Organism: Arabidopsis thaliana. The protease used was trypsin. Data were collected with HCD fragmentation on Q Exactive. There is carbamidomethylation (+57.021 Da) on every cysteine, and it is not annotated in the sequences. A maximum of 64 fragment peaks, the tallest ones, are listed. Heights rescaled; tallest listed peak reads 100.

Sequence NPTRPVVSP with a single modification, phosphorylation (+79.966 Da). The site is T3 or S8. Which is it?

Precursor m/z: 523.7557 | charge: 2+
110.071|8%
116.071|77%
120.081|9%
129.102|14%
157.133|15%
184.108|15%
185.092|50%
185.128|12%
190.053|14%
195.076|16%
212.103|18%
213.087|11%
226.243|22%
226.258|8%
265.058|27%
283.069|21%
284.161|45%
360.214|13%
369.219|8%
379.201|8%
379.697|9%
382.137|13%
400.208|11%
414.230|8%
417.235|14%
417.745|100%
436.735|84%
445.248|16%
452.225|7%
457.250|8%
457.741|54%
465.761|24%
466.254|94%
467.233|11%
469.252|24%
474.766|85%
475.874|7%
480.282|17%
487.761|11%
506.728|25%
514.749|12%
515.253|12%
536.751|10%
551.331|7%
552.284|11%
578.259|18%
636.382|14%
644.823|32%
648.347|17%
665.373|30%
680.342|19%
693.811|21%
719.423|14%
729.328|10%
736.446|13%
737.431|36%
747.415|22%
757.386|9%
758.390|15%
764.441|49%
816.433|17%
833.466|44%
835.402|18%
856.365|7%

b4 at 469.252, b6 at 665.373 and b7 at 764.441 can be matched with the modification on S8, but not with it on T3. So it is S8: NPTRPVVS[+79.9663]P.

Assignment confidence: confident, 99%
Fragment annotation: 116.07 y1, 184.11 a2, 185.09 y2-H3PO4, 195.08 b2-NH3, 212.10 b2, 265.06 y2-H2O, 283.07 y2, 284.16 y3-H3PO4, 369.22 y7-H3PO4^2, 382.14 y3, 417.24 b8-H3PO4^2, 417.75 y8-H3PO4^2, 452.23 b4-NH3, 469.25 b4, 474.77 precursor-H3PO4^2, 480.28 y5-H3PO4, 514.75 precursor-H2O^2, 515.25 precursor-H2O^2 13C, 551.33 PTRPV internal, 578.26 y5, 636.38 y6-H3PO4, 648.35 b6-NH3, 665.37 b6, 736.45 a7, 737.43 y7-H3PO4, 747.42 b7-NH3, 764.44 b7, 833.47 b8-H3PO4, 835.40 y7